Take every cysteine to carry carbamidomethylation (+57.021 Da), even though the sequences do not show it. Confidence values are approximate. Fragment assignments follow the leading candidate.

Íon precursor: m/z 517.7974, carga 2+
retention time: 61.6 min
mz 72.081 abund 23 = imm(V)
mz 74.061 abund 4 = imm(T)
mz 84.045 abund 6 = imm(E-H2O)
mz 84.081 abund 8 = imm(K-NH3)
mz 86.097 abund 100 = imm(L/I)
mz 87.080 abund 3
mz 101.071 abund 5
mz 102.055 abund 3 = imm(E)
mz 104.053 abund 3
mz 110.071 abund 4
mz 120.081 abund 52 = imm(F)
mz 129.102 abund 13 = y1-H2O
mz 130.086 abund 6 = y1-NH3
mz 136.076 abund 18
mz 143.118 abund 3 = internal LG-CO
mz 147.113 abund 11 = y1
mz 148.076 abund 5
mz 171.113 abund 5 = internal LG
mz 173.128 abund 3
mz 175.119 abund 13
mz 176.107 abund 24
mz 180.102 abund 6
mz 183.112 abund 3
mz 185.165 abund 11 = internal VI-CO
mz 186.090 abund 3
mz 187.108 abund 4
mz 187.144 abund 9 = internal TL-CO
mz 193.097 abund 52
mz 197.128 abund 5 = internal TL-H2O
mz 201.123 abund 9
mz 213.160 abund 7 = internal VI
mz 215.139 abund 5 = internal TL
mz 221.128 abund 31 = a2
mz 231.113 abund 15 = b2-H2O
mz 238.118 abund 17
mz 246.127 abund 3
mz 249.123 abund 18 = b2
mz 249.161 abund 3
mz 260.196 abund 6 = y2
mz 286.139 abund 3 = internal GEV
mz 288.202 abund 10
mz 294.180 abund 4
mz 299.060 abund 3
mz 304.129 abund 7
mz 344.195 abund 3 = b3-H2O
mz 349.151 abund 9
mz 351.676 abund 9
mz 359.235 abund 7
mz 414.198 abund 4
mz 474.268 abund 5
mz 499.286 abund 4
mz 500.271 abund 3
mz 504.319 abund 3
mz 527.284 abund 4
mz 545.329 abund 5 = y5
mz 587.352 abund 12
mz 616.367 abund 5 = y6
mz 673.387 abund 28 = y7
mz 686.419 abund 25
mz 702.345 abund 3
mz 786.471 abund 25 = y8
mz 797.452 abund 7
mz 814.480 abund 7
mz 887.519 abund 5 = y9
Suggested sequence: FTLGAGEVIK
Match confidence: almost certain
Other contenders: none close
Modifications: none
Elemental formula: C48H79N11O14
Calculated monoisotopic mass: 1033.5808 Da
Precursor mass error: -0.5 ppm
Share of listed intensity explained: 58%
Bond coverage: 7 of 9
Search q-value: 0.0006
Organism: Giardia intestinalis
Peptide ends: one end was not made by the enzyme
Order taken from the database: G6-V8

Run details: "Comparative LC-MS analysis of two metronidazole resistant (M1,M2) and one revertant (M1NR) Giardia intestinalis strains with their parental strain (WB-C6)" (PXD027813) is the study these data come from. The sample comes from Giardia lamblia ATCC 50803. Experimental condition: material: trophozoite cells; medium: TYI-S-33; strain: WB-C6; genotype: parental, metronidazole sensitive. The sample was digested using trypsin. Fragmentation was carried out by HCD, with Q Exactive Plus as the instrument.